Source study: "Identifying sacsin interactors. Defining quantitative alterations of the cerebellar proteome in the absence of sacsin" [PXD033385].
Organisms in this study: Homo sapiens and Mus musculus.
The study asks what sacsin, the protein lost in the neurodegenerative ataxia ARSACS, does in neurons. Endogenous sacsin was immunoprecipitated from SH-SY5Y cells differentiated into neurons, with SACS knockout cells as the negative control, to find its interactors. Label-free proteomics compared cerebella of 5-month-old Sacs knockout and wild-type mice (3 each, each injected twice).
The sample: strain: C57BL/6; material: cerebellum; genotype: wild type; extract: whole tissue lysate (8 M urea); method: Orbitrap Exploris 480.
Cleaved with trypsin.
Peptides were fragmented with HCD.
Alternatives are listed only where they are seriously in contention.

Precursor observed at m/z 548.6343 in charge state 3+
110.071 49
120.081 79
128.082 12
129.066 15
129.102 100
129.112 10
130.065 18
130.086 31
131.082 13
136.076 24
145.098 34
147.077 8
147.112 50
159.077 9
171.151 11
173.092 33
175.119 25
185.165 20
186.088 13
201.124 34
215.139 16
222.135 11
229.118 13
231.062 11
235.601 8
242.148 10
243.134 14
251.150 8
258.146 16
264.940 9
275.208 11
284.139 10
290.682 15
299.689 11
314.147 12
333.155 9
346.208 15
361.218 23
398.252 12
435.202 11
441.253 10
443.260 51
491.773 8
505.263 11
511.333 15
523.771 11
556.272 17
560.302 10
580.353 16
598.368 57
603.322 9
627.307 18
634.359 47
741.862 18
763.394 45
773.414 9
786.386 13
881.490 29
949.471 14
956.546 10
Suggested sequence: RLQLSPWESSVVSR (confidence 0.99)
PTMs: none
Chemical formula: C72H118N22O22
Theoretical neutral mass: 1642.8791 Da
Error: +1.2 ppm
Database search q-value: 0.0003
Species: Mus musculus
Neutral mass: 1642.881 Da
Residues the ladder does not order: R1-Q3, S9-V11, V12-S13
Peak annotations: a1 129.11 | y1 175.12 | y4-NH3++ 222.14 | b5-H2O++ 290.68 | b5++ 299.69 | y3 361.22 | b3 398.25 | b7++ 441.25 | y4-NH3 443.26 | b4 511.33 | y9++ 523.77 | b5-H2O 580.35 | b5 598.37 | y6 634.36 | y7 763.39 | b7 881.49 | y8 949.47